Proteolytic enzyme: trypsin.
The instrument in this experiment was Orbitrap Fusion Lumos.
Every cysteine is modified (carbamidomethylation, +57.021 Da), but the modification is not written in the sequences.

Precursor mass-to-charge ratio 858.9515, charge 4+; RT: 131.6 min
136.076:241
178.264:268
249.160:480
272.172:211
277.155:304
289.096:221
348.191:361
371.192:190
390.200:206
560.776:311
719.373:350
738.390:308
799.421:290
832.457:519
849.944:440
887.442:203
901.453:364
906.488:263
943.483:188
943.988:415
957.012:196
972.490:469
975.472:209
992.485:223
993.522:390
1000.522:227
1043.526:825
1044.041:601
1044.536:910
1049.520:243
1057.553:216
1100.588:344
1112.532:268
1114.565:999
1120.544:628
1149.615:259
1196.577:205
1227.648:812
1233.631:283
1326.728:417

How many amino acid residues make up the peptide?
The peptide has 31 residues.

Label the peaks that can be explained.
136.076  imm. Y
272.172  y2
289.096  int CQ
371.192  int GDVV
560.776  b9++
719.373  b6
738.390  y6
799.421  y15++
832.457  b7
849.944  y16++
901.453  y7
906.488  y17++
957.012  y18++
972.490  y8
992.485  b8
1000.522  y19++
1043.526  y9
1044.041  y20++
1044.536  y20++ 13C
1100.588  y21++
1114.565  y10
1120.544  b9
1227.648  y11
1233.631  b10
1326.728  y12

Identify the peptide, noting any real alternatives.
FTNKDIICQIISSTITGDVVLAAAYSHELPR
Posterior probability: 99%
Other contenders: nothing close

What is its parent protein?
Large ribosomal subunit protein uL18 (RPL5, P26321), residues 55 to 85.